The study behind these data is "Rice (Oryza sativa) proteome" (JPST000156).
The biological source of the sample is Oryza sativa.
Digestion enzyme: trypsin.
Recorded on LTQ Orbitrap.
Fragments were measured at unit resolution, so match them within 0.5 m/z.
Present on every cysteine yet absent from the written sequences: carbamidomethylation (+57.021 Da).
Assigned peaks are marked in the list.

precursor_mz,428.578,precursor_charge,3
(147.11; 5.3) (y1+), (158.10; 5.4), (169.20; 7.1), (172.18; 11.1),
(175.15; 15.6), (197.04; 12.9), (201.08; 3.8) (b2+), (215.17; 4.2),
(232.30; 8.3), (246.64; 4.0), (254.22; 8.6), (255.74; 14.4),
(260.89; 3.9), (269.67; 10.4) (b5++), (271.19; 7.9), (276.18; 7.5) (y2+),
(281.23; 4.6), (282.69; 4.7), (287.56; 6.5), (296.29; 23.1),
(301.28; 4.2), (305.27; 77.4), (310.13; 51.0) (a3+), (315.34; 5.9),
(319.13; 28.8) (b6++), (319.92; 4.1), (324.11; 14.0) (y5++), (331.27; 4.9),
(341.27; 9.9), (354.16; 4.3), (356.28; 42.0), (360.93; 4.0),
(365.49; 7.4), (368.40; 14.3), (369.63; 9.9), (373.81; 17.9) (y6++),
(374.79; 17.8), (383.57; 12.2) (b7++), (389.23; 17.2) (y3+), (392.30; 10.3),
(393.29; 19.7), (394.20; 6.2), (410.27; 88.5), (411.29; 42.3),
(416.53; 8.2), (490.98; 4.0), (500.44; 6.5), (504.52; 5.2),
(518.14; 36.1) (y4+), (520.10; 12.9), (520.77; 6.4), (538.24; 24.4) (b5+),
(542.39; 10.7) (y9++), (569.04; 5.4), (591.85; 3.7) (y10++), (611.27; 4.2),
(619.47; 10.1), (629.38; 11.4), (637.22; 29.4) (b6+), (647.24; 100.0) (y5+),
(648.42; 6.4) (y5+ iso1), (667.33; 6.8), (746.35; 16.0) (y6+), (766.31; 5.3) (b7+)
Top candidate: TVHSLVEELEK (99%)
Modified residues: none
Formula: C56H94N14O20
Monoisotopic mass: 1282.6769 Da
Explained intensity: 40%
Backbone bonds with an ion: 8 of 10